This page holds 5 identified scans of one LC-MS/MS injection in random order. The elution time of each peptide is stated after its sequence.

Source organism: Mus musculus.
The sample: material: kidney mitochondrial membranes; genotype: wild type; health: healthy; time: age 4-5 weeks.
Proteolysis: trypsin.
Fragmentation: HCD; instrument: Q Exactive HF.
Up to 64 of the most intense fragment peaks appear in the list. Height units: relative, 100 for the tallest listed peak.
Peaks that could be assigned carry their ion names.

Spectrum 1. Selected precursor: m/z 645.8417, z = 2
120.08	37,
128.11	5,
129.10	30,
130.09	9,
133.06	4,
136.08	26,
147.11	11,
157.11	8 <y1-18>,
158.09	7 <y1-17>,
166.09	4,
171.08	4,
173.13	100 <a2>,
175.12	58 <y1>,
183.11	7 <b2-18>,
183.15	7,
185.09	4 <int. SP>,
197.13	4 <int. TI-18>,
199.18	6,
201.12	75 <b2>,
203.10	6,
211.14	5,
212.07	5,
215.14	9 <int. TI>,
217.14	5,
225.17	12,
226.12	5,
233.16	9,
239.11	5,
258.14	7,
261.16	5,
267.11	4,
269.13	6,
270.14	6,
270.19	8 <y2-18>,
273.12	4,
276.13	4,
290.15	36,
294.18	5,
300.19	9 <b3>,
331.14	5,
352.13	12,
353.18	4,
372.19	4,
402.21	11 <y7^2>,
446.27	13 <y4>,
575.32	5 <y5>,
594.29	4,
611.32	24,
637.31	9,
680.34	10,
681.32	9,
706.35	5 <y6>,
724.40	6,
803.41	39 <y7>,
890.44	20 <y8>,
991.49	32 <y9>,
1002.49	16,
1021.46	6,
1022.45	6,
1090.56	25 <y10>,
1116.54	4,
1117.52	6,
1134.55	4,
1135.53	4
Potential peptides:
#1 TVVTSPMEGTIR, almost certain, 99%
Recorded at 30.6 min

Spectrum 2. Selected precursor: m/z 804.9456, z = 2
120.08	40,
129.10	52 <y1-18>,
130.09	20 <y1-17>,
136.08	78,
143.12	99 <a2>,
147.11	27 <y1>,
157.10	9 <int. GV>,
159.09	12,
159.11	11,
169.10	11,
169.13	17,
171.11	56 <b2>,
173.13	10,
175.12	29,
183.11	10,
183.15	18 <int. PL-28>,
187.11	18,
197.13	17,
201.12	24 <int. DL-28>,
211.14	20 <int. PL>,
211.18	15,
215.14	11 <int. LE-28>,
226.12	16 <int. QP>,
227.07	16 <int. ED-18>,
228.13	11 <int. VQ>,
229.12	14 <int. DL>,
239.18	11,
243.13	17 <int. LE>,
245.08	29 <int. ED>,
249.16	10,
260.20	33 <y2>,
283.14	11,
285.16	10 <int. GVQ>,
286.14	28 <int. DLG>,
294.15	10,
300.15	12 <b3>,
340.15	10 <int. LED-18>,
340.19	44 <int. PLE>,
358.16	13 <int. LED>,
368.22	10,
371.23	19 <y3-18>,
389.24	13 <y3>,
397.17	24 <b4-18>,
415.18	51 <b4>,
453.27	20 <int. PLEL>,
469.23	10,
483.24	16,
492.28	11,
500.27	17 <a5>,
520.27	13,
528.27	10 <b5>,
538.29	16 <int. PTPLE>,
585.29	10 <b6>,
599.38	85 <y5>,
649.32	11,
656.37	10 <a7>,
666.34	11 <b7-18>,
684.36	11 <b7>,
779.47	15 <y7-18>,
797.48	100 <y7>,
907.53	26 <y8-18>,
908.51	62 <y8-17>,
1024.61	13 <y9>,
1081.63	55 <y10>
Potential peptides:
#1 GLEDLGVQPTPLELK, almost certain, 99%
Recorded at 48.4 min

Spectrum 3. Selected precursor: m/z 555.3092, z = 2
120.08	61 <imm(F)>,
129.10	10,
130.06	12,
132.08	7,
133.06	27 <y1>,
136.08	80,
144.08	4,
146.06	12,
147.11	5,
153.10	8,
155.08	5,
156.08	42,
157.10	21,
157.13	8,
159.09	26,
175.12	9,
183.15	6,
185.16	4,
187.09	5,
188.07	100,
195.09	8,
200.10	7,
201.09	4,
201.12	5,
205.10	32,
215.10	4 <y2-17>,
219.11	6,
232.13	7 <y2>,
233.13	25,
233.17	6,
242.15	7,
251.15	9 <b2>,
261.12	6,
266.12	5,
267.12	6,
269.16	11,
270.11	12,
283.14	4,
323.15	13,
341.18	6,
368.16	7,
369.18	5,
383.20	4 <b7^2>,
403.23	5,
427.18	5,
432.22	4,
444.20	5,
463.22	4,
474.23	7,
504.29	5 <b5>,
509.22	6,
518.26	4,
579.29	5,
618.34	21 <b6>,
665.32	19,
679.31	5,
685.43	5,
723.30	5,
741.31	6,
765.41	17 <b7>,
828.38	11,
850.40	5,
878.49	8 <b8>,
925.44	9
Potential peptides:
#1 HLGPVNFLVN, almost certain, 99%
Recorded at 43.9 min

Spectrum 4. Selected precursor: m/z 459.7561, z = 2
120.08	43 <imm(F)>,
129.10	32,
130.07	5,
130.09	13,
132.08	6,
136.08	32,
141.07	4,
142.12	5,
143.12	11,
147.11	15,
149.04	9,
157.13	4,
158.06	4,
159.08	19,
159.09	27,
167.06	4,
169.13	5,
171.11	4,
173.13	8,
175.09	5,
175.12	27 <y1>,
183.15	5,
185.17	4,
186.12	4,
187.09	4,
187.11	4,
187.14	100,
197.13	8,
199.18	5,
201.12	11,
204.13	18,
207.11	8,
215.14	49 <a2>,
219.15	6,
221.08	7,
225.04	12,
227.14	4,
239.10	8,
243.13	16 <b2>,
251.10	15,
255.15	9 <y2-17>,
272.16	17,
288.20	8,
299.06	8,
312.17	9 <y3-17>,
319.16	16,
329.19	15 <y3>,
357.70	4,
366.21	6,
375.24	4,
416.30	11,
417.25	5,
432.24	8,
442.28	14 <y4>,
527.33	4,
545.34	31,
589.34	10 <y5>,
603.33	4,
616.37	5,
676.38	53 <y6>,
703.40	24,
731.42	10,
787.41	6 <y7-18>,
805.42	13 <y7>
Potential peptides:
#1 LESFLGPR, almost certain, 99%
Recorded at 32.6 min

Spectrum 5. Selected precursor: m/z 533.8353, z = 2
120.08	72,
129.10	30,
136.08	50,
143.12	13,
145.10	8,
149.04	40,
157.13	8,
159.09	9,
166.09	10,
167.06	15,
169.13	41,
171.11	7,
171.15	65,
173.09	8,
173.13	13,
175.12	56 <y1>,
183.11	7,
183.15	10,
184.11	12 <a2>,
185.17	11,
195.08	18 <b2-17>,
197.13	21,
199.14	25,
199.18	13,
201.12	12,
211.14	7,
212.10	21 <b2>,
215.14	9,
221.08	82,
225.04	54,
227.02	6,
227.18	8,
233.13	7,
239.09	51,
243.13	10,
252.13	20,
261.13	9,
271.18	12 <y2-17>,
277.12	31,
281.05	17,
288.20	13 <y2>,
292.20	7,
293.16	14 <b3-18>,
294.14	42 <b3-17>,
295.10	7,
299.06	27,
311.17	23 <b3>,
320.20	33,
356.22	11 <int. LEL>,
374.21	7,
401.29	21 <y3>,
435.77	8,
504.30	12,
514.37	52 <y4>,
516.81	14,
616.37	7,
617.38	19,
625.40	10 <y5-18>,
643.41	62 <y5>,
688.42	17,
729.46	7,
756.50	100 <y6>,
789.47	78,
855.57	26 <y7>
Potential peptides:
#1 NPVLELLLR, almost certain, 99%
Recorded at 55.5 min